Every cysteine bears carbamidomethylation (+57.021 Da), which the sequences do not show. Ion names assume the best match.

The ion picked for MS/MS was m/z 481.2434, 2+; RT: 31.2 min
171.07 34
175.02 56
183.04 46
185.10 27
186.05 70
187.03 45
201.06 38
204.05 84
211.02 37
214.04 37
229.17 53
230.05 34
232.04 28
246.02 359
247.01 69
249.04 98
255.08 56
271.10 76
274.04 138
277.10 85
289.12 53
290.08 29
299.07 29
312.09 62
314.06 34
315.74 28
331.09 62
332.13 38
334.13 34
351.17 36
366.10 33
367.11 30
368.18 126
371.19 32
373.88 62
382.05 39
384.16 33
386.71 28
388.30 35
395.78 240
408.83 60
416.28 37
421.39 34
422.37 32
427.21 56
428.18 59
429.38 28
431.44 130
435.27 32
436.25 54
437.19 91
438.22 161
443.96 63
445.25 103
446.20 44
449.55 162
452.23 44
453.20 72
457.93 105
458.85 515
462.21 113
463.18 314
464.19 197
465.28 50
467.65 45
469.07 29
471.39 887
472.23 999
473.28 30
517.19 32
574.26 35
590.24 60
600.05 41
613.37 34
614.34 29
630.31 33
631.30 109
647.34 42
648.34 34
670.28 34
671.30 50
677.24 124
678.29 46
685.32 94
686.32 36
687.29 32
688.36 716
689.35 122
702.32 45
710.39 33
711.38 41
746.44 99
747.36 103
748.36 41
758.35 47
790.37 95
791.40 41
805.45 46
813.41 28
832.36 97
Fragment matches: y(2) 204.05, y(4) 445.25, y(5) 574.26, y(6) 631.30, y(7) 688.36, b(2) 274.04, b(3) 331.09, b(5) 517.19, b(6) 630.31, b(7) 758.35, y(7)-18 670.28, a(2) 246.02, parent-18(2+) 472.23, y(7) isotope 689.35
Candidate: CLGGEIQGK
Certainty: very high, 99%
Competing matches: none in contention
Modifications: only the fixed ones
Error: +2.5 ppm
Bonds covered: 6 of 8
Protein's organism: Thermaerobacillus caldiproteolyticus
Stretches of unproven order: C1-L2, G8-K9

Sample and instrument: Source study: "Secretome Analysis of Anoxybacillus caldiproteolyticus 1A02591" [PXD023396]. Sample source (organism): Thermaerobacillus caldiproteolyticus. Sample conditions: strain: 1A02591; material: culture supernatant (secretome); medium: casein medium (0.3% casein, 0.2% yeast extract, artificial seawater, pH 7.5); time: 12 h growth at 55°C; extract: TCA/acetone precipitated proteins, trypsin digest; genome: JAEILW000000000. Proteolysis was carried out with trypsin. The measurements used LTQ Orbitrap Elite as the mass spectrometer and CID for fragmentation. Fragment tolerance: 0.5 m/z.